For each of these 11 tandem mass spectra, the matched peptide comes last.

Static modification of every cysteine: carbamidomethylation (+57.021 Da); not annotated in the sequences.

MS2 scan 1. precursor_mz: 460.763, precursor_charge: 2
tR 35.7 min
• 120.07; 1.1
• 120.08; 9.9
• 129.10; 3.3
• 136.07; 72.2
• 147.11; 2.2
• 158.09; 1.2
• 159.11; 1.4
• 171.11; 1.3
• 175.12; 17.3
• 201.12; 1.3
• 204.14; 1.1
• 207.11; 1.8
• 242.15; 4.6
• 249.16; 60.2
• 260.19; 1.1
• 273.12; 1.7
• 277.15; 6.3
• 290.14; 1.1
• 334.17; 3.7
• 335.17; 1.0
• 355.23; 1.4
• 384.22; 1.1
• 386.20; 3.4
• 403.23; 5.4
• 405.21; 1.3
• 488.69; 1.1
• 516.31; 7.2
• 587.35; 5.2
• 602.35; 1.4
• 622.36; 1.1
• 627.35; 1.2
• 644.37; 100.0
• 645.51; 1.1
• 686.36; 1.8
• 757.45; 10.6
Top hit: YIGAILDR
Certainty: 99%
Modified residues: none
Protein match: glutamate synthase (NADH) (CELE_W07E11.1, K8F7V7)
Protein positions: 366-373
Order taken from the database: none
Fragment annotation: 136.07 = Imm-Y, 158.09 = y1-NH3, 171.11 = internal-IG, 175.12 = y1, 242.15 = internal-IGA, 249.16 = a2, 273.12 = y2-NH3, 277.15 = b2, 290.14 = y2, 334.17 = b3, 355.23 = internal-IGAI, 386.20 = y3-NH3, 403.23 = y3, 405.21 = b4, 516.31 = y4, 587.35 = y5, 627.35 = y6-NH3, 644.37 = y6, 757.45 = y7

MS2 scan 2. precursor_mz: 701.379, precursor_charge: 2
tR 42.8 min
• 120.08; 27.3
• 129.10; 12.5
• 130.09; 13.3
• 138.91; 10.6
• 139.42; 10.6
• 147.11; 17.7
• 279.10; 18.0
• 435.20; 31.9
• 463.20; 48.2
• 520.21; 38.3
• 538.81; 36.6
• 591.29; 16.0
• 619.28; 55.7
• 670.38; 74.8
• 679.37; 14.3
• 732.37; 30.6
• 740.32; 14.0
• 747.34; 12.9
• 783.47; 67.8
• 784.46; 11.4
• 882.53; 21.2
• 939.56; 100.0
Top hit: [Gln->pyro-Glu]-QDVHGVLPLSTPR
Certainty: 90%
Modified residues: cyclisation to pyroglutamate on the N-terminus
Protein match: C2H2-type domain-containing protein (die-1, A0A131MCL4)
Protein positions: 384-396
Order taken from the database: Q1-V3, P8-R13
Fragment annotation: 435.20 = a4, 463.20 = b4, 520.21 = b5, 538.81 = y10++, 591.29 = a6, 619.28 = b6, 670.38 = y6, 732.37 = b7, 783.47 = y7, 882.53 = y8, 939.56 = y9

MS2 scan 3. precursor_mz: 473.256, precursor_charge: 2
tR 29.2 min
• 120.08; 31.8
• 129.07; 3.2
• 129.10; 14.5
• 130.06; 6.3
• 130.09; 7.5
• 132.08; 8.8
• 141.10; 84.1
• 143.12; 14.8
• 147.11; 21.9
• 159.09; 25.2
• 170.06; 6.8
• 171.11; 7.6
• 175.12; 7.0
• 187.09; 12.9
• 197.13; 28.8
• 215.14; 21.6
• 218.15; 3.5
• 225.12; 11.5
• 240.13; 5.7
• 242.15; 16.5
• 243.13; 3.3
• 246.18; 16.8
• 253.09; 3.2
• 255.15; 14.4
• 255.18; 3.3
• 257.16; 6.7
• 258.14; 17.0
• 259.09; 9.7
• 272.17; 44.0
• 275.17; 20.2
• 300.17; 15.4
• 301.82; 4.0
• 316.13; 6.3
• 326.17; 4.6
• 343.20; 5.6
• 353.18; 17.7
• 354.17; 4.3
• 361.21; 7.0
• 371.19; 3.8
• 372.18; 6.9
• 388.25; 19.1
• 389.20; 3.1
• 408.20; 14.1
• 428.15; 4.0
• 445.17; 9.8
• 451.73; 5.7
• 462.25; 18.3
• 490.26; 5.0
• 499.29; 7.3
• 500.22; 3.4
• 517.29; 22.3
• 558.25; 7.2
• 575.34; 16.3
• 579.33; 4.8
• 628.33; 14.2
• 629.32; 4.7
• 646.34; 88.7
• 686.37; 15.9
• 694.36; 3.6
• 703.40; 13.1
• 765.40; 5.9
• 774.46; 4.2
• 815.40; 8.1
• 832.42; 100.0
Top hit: IWEELQK
Certainty: 99%
Modified residues: none
Protein match: Intermediate filament protein ifb-1 (ifb-1, Q19289)
Protein positions: 222-228
Order taken from the database: none
Fragment annotation: 129.10 = y1-H2O, 130.09 = y1-NH3, 147.11 = y1, 159.09 = Imm-W, 215.14 = internal-EL-CO, 225.12 = internal-EL-H2O, 242.15 = internal-LQ, 243.13 = internal-EL, 257.16 = y2-H2O, 258.14 = y2-NH3, 259.09 = internal-EE, 272.17 = a2, 275.17 = y2, 300.17 = b2, 316.13 = internal-WE, 353.18 = internal-ELQ-H2O, 371.19 = internal-ELQ, 388.25 = y3, 408.20 = y6-NH3++, 445.17 = internal-WEE, 499.29 = y4-H2O, 517.29 = y4, 558.25 = b4, 628.33 = y5-H2O, 646.34 = y5, 815.40 = y6-NH3, 832.42 = y6

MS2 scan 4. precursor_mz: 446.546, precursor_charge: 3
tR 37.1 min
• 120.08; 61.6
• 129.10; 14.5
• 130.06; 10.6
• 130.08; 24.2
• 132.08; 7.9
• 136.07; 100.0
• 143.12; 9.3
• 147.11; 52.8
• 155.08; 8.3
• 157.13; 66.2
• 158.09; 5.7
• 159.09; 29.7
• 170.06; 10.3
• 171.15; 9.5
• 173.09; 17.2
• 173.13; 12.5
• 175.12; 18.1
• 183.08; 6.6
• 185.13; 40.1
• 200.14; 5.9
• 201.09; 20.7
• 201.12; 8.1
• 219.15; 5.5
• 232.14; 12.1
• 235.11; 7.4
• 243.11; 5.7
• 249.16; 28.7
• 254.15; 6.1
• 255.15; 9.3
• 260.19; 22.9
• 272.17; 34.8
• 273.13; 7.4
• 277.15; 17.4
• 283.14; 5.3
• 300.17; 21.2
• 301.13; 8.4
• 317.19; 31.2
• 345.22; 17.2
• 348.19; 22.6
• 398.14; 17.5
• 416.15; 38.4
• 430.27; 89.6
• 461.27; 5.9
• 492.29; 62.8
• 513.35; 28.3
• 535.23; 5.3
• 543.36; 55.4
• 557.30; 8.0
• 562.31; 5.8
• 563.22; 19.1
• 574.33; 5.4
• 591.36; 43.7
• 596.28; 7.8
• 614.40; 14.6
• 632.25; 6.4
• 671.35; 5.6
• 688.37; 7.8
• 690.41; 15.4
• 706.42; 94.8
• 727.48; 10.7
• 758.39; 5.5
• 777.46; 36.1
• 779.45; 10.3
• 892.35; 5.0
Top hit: HYDFSNQWIK
Certainty: 99%
Modified residues: none
Protein match: Uncharacterized protein F10E9.5 (F10E9.5, P34399)
Protein positions: 22-31
Order taken from the database: H1-Y2
Fragment annotation: 120.08 = Imm-F, 129.10 = y1-H2O, 130.08 = y1-NH3, 136.07 = Imm-Y, 147.11 = y1, 159.09 = Imm-W, 260.19 = y2, 273.13 = a2, 301.13 = b2, 398.14 = b3-H2O, 416.15 = b3, 535.23 = a4, 557.30 = y4-NH3, 563.22 = b4, 574.33 = y4, 632.25 = b5-H2O, 671.35 = y5-NH3, 688.37 = y5, 758.39 = y6-NH3, 892.35 = b7

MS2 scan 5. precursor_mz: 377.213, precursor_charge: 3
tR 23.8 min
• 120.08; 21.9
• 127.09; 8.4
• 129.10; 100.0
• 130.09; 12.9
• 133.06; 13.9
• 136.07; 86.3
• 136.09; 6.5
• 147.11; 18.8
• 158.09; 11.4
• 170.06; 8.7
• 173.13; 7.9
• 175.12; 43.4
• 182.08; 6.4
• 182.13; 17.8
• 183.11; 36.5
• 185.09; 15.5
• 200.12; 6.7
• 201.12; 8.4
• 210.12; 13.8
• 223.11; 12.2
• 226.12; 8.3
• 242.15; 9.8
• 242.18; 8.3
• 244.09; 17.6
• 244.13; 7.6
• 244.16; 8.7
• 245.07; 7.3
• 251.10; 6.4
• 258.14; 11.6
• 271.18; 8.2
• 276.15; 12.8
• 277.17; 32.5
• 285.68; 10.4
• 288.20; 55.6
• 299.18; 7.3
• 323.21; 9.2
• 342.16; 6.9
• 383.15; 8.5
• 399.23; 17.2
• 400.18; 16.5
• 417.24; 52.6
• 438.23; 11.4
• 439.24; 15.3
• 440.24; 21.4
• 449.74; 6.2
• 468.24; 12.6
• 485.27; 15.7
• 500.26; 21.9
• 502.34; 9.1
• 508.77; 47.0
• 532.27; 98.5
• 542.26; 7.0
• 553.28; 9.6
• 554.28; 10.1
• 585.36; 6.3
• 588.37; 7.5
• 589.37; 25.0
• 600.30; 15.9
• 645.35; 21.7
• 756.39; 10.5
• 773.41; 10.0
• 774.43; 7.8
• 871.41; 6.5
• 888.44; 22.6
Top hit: IKDQLDELR
Certainty: 99%
Modified residues: none
Protein match: Intermediate filament protein ifa-3 (ifa-3, Q21065)
Protein positions: 149-157
Order taken from the database: none
Fragment annotation: 158.09 = y1-NH3, 175.12 = y1, 200.12 = y3-H2O++, 242.18 = b2, 271.18 = y2-NH3, 288.20 = y2, 399.23 = y3-H2O, 417.24 = y3, 468.24 = b4-NH3, 485.27 = b4, 500.26 = y8-NH3++, 508.77 = y8++, 532.27 = y4, 645.35 = y5, 756.39 = y6-NH3, 773.41 = y6, 871.41 = y7-NH3, 888.44 = y7

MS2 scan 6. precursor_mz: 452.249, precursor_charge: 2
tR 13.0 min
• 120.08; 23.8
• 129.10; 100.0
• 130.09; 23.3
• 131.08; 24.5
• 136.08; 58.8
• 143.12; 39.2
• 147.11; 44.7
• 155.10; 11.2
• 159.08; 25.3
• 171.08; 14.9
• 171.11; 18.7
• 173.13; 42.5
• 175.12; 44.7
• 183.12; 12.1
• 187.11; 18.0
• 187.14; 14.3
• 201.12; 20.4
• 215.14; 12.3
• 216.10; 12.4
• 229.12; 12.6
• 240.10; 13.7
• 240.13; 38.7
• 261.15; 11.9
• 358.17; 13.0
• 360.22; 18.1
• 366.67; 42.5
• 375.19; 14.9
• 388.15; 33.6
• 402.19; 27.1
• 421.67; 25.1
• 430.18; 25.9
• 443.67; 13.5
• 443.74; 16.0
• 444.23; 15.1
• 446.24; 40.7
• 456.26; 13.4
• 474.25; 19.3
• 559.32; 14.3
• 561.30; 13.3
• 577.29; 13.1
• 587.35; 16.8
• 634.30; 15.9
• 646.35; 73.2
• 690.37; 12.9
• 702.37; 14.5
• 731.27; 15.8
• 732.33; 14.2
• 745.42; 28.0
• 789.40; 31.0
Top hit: GTVSIANNK
Certainty: 99%
Modified residues: none
Protein match: Insulin-like receptor (daf-2, Q968Y9)
Protein positions: 604-612
Order taken from the database: G1-T2
Fragment annotation: 129.10 = y1-H2O, 130.09 = y1-NH3, 131.08 = a2, 147.11 = y1, 159.08 = b2, 240.13 = b3-H2O, 261.15 = y2, 358.17 = y3-NH3, 375.19 = y3, 443.74 = p-NH3++, 446.24 = y4, 559.32 = y5, 646.35 = y6, 745.42 = y7

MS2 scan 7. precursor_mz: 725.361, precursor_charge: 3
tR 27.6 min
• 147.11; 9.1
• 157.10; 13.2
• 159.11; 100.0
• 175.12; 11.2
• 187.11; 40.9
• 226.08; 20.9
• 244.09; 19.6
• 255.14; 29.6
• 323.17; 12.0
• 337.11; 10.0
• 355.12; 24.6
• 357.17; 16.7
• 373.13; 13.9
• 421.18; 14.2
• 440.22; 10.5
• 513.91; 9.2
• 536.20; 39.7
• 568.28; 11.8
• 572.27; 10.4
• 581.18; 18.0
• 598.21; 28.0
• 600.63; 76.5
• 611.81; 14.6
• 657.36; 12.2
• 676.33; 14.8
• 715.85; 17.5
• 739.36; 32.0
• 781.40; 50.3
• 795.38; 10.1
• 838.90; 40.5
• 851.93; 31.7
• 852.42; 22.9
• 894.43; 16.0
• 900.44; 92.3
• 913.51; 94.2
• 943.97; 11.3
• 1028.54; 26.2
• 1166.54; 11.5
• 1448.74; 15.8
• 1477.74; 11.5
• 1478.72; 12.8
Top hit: SVTSPPQPTIHENEPLDNAK
Certainty: 90%
Modified residues: none
Protein match: Serine/threonine-protein kinase unc-51 (unc-51, Q23023)
Protein positions: 547-566
Order taken from the database: S1-V2, S4-P5, P6-Q7, P8-I10, H11-E12, N13-E14, P15-A19
Fragment annotation: 147.11 = y1, 159.11 = a2, 187.11 = b2, 323.17 = internal-PPQ, 357.17 = b4-H2O, 440.22 = internal-PLDN, 657.36 = y6, 739.36 = y13++, 851.93 = y15++, 900.44 = y8, 943.97 = y17++, 1166.54 = y10, 1477.74 = y13

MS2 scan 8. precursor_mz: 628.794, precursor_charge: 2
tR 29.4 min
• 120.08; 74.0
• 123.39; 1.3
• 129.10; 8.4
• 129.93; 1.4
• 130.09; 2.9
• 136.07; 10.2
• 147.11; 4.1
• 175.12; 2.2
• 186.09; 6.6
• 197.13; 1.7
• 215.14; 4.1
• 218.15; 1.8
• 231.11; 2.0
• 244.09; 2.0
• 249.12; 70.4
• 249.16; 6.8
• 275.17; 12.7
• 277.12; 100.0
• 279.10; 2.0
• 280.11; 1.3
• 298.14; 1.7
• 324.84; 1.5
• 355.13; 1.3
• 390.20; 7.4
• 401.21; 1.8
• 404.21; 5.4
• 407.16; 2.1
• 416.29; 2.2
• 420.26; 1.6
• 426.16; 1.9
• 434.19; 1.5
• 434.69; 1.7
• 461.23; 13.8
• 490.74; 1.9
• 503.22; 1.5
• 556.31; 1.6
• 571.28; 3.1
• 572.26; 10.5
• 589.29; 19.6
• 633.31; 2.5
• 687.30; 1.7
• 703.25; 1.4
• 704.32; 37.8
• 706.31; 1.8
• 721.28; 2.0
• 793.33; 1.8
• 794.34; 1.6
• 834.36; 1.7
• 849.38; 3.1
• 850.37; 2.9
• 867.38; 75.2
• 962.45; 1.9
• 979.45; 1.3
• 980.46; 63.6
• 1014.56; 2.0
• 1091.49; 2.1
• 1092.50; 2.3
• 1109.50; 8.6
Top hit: FEIYDQGEGAK
Certainty: 99%
Modified residues: none
Protein match: Probable replication factor A 73 kDa subunit (rpa-1, Q19537)
Protein positions: 103-113
Order taken from the database: none
Fragment annotation: 120.08 = Imm-F, 129.10 = y1-H2O, 130.09 = y1-NH3, 136.07 = Imm-Y, 147.11 = y1, 218.15 = y2, 244.09 = internal-DQ, 249.12 = a2, 275.17 = y3, 277.12 = b2, 279.10 = internal-YD, 390.20 = b3, 404.21 = y4, 434.19 = y8++, 461.23 = y5, 490.74 = y9++, 571.28 = y6-H2O, 572.26 = y6-NH3, 589.29 = y6, 704.32 = y7, 867.38 = y8, 962.45 = y9-H2O, 980.46 = y9, 1091.49 = y10-H2O, 1092.50 = y10-H2O 13C, 1109.50 = y10

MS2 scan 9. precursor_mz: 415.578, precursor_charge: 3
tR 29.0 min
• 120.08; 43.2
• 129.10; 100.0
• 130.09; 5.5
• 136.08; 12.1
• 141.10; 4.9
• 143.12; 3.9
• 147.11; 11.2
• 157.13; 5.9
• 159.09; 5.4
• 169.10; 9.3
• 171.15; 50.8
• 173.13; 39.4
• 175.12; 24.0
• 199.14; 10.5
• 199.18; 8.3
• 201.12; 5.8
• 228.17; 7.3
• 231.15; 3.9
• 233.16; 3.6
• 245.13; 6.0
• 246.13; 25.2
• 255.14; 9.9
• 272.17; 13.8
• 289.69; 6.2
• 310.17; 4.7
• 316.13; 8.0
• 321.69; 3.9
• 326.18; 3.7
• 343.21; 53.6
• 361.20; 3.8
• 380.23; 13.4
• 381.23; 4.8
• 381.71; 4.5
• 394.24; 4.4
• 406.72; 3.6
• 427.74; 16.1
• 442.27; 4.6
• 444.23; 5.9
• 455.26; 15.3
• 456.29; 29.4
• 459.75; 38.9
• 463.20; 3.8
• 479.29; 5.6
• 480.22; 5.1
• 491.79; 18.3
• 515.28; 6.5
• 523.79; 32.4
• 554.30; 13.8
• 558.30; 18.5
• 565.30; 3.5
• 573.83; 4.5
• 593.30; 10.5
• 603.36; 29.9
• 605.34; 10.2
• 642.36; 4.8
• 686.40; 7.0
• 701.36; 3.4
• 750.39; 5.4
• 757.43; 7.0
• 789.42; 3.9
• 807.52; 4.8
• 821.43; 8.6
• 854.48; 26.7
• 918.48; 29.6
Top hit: VVKPAM[Oxidation]FIAPR
Certainty: 99%
Modified residues: oxidation on M6
Protein match: HTH OST-type domain-containing protein (lotr-1, A5Z2T6)
Protein positions: 524-534
Order taken from the database: none
Fragment annotation: 120.08 = Imm-F, 141.10 = internal-PA-CO, 169.10 = internal-PA, 171.15 = a2, 175.12 = y1, 199.14 = b2, 228.17 = internal-VK, 255.14 = y2-NH3, 272.17 = y2, 316.13 = internal-PAM[Oxidation], 321.69 = b6++, 326.18 = y3-NH3, 343.21 = y3, 394.24 = p-CH4SO+++, 427.74 = y8-CH4SO++, 444.23 = internal-KPAM[Oxidation], 456.29 = y4, 459.75 = y8++, 463.20 = internal-PAM[Oxidation]F, 491.79 = y9-CH4SO++, 515.28 = y9-NH3++, 523.79 = y9++, 603.36 = y5, 642.36 = b6, 686.40 = y6-CH4SO, 750.39 = y6, 757.43 = y7-CH4SO, 789.42 = b7, 821.43 = y7, 854.48 = y8-CH4SO, 918.48 = y8

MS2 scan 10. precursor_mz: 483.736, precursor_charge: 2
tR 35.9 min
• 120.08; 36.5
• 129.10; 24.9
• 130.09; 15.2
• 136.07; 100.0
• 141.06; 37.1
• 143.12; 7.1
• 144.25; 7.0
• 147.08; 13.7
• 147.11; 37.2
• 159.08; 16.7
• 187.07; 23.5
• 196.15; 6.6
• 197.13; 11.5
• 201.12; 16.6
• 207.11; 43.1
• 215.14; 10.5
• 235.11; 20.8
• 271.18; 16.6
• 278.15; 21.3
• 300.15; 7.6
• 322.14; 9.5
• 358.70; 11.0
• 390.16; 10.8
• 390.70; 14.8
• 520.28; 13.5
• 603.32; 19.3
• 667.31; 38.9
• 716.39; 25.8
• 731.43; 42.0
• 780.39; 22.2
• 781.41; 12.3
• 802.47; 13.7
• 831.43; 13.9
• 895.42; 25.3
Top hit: ADLM[Oxidation]ELMK
Certainty: 99%
Modified residues: oxidation on M4
Protein match: UDP-Glucose Glycoprotein glucosylTransferase (uggt-1, Q9GPA0)
Protein positions: 1311-1318
Order taken from the database: E5-L6
Fragment annotation: 129.10 = y1-H2O, 130.09 = y1-NH3, 147.11 = y1, 159.08 = a2, 187.07 = b2, 278.15 = y2, 300.15 = b3, 358.70 = y6-CH4SO++, 390.70 = y6++, 520.28 = y4, 603.32 = y5-CH4SO, 667.31 = y5, 780.39 = y6, 831.43 = y7-CH4SO, 895.42 = y7

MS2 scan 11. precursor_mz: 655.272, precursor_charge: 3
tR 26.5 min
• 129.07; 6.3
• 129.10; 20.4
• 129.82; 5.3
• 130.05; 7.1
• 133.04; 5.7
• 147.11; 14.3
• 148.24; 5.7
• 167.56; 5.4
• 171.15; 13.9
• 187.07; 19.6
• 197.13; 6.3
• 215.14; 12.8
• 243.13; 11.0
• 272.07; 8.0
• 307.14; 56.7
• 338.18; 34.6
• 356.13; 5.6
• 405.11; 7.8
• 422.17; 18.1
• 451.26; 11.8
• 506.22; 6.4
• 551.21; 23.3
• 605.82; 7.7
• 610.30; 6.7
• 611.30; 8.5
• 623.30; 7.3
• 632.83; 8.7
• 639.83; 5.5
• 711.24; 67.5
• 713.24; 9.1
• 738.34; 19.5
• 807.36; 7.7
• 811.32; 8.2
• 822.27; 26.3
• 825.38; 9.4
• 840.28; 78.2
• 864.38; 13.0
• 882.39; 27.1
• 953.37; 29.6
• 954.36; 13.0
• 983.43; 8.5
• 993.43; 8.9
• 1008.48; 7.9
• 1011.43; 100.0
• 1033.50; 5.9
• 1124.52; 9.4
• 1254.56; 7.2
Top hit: SLHIGDDSGEIECEDCK
Certainty: 99%
Modified residues: only the fixed ones
Protein match: PolyA-specific ribonuclease subunit panl-2 (panl-2, P53015)
Protein positions: 641-657
Order taken from the database: S1-H3, G5-D6
Fragment annotation: 129.10 = y1-H2O, 133.04 = Imm-C(cam), 147.11 = y1, 187.07 = internal-GE, 215.14 = internal-EI-CO, 243.13 = internal-EI, 307.14 = y2, 338.18 = b3, 356.13 = y5++, 422.17 = y3, 451.26 = b4, 506.22 = b10++, 551.21 = y4, 623.30 = b6, 711.24 = y5, 738.34 = b7, 807.36 = b8-H2O, 822.27 = y6-H2O, 825.38 = b8, 840.28 = y6, 864.38 = b9-H2O, 882.39 = b9, 953.37 = y7, 993.43 = b10-H2O, 1011.43 = b10, 1124.52 = b11

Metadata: Origin (species): Caenorhabditis elegans. The sample: material: embryos; treatment: heat stress (26 °C); extract: GFP-Trap immunoprecipitation. The proteins were cleaved with trypsin. Measured on Orbitrap Exploris 480 (HCD).